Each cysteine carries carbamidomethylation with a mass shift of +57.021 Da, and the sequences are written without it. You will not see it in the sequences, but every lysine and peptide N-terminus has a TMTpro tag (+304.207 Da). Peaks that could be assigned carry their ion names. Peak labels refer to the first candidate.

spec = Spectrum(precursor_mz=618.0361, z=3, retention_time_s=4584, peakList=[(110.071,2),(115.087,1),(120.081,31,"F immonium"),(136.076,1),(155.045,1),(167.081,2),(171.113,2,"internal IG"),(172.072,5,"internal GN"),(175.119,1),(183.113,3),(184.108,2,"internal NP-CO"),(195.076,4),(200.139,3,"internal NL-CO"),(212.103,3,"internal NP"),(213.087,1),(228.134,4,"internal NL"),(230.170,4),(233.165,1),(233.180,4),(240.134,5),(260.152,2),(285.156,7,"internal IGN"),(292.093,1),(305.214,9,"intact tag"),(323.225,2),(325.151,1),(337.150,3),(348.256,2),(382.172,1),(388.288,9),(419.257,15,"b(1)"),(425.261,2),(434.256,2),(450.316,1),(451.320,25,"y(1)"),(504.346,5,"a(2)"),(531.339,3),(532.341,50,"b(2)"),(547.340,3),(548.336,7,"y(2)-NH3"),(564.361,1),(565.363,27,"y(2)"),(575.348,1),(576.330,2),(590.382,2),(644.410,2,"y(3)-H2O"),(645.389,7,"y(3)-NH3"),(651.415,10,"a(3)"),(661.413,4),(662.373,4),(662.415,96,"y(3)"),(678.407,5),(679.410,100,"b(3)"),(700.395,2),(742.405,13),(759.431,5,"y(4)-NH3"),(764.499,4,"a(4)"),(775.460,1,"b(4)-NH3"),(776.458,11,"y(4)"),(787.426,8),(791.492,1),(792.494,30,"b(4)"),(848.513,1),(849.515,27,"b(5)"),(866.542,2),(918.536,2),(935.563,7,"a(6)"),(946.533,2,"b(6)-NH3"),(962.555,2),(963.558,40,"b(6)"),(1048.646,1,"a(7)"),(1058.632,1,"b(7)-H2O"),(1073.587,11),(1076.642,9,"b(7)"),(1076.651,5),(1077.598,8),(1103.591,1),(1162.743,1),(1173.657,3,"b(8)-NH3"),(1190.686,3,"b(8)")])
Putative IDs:
  NLFIGNLNPNK (99%)
Modified residues: only the fixed ones
Elemental formula: C72[13C]14H140N18[15N]4O22
Precursor mass error: +0.1 ppm
Bonds covered: 10 of 10
Protein match: Nucleolin (Ncl, P13383)
Protein positions: 312-322
Taxon: Rattus norvegicus
Measured neutral mass: 1851.086 Da
Termini: one end was not made by the enzyme
Residues whose order the peaks leave open: none

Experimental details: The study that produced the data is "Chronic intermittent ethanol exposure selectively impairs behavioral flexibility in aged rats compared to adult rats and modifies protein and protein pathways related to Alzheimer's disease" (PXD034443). Derived from Rattus norvegicus. The sample: material: hippocampus; time: aged (70 weeks old at start); tmt mix: ethanol gavage and water gavage rats; fraction: 21. Digestion: trypsin. MS used: Q Exactive HF.